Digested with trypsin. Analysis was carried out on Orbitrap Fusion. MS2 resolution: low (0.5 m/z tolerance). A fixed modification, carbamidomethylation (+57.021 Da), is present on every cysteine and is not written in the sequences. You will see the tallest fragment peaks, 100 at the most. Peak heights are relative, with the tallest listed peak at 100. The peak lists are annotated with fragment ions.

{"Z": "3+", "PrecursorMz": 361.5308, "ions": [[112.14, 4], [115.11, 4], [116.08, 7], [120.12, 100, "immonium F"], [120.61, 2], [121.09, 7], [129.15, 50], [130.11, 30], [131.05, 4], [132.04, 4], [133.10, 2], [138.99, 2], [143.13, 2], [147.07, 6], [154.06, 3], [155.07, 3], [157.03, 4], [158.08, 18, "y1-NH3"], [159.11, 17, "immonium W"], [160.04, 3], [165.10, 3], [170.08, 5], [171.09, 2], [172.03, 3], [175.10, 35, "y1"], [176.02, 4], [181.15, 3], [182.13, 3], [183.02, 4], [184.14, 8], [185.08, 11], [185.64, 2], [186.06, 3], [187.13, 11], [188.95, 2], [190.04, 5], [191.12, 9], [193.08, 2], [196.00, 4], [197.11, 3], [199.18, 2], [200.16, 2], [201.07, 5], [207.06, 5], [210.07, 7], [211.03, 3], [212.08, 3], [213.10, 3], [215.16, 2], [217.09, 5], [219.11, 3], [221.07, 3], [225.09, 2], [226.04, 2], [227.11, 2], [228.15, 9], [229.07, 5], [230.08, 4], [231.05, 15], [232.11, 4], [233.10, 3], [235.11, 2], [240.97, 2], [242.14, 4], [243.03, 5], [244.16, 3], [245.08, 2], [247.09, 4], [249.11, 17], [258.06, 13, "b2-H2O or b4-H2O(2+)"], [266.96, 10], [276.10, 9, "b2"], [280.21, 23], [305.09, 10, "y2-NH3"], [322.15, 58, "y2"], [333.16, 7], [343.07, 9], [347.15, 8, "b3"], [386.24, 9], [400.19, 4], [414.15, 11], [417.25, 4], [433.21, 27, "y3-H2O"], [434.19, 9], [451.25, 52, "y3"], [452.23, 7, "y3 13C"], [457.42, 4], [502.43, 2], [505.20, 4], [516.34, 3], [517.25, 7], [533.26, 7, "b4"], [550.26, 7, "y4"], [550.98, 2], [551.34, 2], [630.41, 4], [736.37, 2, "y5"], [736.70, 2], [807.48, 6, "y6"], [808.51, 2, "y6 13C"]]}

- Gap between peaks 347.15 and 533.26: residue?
  The spacing of 186.11 matches tryptophan (W), whose residue mass is 186.08.

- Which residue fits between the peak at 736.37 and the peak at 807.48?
  The peaks are 71.11 apart, matching alanine (A) with residue mass 71.04.

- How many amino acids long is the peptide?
  Length: 8 residues.

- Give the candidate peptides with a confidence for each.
  FKAWVEFR
Estimated confidence: 99%

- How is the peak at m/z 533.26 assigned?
  m/z 533.26 is b4: the first 4 residues (FKAW), charge 1+.

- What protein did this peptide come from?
  Lectin-like protein At3g16530 (At3g16530, Q9LK72), residues 203 to 210; number of other genes with the same peptide: 3.

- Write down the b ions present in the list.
  b2, b3 and b4.

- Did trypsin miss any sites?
  1, namely after K2.